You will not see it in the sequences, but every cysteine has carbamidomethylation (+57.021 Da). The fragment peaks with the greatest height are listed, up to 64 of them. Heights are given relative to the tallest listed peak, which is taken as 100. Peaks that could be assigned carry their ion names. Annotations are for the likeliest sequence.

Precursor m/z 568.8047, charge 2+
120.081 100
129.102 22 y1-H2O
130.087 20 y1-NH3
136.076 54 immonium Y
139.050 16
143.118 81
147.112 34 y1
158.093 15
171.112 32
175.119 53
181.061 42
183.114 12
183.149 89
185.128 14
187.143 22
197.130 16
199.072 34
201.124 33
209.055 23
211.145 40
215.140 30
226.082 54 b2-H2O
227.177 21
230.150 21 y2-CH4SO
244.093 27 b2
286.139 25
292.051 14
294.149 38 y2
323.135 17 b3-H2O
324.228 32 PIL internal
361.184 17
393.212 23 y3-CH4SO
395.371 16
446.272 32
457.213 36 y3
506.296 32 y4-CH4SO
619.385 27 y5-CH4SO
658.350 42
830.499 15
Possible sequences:
  ENPILLYM(+15.99)K, probability 98%
Modified residues: oxidation on M8; Chemical formula: C52H85N11O15S; Monoisotopic mass: 1135.5947 Da; Error: +0.1 ppm; Protein: Glutaredoxin (PMI1394, B4EWM4); Observed mass: 1135.595 Da

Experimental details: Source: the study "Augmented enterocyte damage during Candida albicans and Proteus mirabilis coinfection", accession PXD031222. Species in the dataset: Candida albicans and Proteus mirabilis HI4320. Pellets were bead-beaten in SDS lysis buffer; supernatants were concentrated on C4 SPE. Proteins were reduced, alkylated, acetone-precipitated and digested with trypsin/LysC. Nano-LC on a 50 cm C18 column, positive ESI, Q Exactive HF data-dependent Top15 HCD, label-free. Experimental condition: strain: HI4320; medium: KBM cell culture medium; treatment: none (unconditioned medium); time: 5 h. Digestion: trypsin. Measured on Q Exactive HF.